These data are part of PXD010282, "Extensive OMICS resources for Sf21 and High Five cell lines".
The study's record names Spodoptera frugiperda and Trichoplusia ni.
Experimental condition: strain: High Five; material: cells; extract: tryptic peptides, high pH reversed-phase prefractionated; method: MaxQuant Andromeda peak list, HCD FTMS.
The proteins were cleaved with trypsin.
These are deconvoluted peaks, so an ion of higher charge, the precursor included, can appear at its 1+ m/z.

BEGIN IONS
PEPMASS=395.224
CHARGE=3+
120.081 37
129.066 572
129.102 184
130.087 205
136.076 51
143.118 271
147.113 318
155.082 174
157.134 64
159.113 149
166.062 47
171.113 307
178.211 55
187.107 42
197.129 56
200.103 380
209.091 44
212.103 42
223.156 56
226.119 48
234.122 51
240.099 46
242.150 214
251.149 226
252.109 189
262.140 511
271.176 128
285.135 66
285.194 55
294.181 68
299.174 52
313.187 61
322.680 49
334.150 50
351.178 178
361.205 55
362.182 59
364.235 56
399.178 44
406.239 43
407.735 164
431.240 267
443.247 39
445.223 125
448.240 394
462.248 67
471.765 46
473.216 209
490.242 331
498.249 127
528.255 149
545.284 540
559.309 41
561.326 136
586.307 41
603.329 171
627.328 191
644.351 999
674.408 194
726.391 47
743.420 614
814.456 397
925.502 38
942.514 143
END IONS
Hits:
#1 GALGAAVVNHFK 0.99
Modified residues: none; Chemical formula: C54H86N16O14; Monoisotopic mass: 1182.6509 Da; Intensity explained: 65%; Cleavages seen: 10 of 11; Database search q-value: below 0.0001; Protein: Dihydropteridine reductase (LOC113505357, A0A7E5WUH9)
Assignments: 120.081 [imm F]; 129.066 [b2]; 129.102 [y1-H2O]; 130.087 [y1-NH3]; 143.118 [int LG-CO]; 147.113 [y1]; 171.113 [int LG]; 200.103 [int GAA]; 242.150 [b3]; 252.109 [int NH]; 271.176 [a4]; 285.135 [int HF]; 294.181 [y2]; 299.174 [b4]; 313.187 [int VVN]; 322.680 [y5^2]; 351.178 [int VNH]; 399.178 [int NHF]; 407.735 [y7^2]; 431.240 [y3]; 443.247 [y8^2]; 471.765 [y9^2]; 498.249 [int VNHF]; 528.255 [y4-NH3]; 545.284 [y4]; 627.328 [y5-NH3]; 644.351 [y5]; 726.391 [y6-NH3]; 743.420 [y6]; 814.456 [y7]; 942.514 [y9]